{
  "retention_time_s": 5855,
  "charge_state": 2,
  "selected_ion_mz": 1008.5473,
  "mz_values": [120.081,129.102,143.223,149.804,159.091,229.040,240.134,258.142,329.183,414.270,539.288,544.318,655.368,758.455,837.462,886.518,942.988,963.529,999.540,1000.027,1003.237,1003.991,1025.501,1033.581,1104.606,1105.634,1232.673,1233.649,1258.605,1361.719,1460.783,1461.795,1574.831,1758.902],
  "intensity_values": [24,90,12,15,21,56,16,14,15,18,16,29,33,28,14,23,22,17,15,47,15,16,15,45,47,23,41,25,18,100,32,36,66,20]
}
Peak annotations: {"y(12)": 1361.719, "y(14)": 1574.831, "p-17^2+": 1000.027, "y(10)": 1104.606, "y(9)": 1033.581, "y(11)": 1232.673, "y(13) M+1": 1461.795, "b(6)": 655.368, "y(13)": 1460.783, "y(5)": 544.318, "y(7)": 758.455, "imm F": 120.081, "y(8)": 886.518, "b(17)^2+": 942.988, "b(2)-18": 240.134, "b(5)-17": 539.288, "p-18^2+": 999.540, "b(3)": 329.183, "b(2)": 258.142}
Assignment: KEAINVEQAFQTIARNAL
How sure: very high
PTMs: none | Molecular formula: C88H146N26O28 | Calculated mass: 2015.0800 Da | Explained intensity: 63% | Cleavages seen: 12 of 17 | Source protein: Ras-related protein Rab-7a (RAB7A, P51149)

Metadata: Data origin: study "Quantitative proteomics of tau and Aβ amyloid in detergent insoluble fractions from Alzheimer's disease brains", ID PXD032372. Sample from Homo sapiens. Sample details: material: frontal cortex; clinical group: Alzheimer's disease. Cleaved with Lys-N. Fragmentation: HCD; instrument: Orbitrap Eclipse.